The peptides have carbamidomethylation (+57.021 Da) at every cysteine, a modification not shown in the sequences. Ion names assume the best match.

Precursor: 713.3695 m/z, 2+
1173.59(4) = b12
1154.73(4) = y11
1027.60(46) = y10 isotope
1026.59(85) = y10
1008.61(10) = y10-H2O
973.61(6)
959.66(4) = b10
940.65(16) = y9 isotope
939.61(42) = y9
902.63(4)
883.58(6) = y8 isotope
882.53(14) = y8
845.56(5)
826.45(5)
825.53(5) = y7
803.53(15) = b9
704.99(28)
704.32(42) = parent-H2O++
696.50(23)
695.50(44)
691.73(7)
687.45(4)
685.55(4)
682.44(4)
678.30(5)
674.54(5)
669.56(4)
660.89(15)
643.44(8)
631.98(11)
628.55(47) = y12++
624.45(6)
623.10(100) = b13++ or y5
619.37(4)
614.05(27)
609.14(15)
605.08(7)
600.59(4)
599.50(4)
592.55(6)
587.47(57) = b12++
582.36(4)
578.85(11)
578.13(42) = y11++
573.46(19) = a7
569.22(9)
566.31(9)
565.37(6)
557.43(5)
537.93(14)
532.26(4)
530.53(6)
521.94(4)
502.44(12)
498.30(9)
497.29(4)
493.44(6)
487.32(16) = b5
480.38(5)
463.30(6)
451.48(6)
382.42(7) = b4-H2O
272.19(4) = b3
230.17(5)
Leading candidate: GLTKSGGSDRTIAY
Probability: 99%
Mods: none
Molecular formula: C60H100N18O22
Monoisotopic mass: 1424.7260 Da
Precursor error: -1.1 ppm
Matched intensity: 60%
Species: Homo sapiens
Observed mass: 1424.724 Da

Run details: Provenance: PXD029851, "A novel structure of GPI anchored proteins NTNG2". Sample origin: Homo sapiens. Conditions of this sample: strain: Expi293F; material: purified protein from PI-PLC-released cell supernatant; genotype: transient expression of HA-NTNG2; extract: HA affinity purification, in-gel chymotrypsin digest. Enzyme used for proteolysis: chymotrypsin. Instrument for these spectra: LTQ Orbitrap Velos. MS2 resolution: low (0.5 m/z tolerance).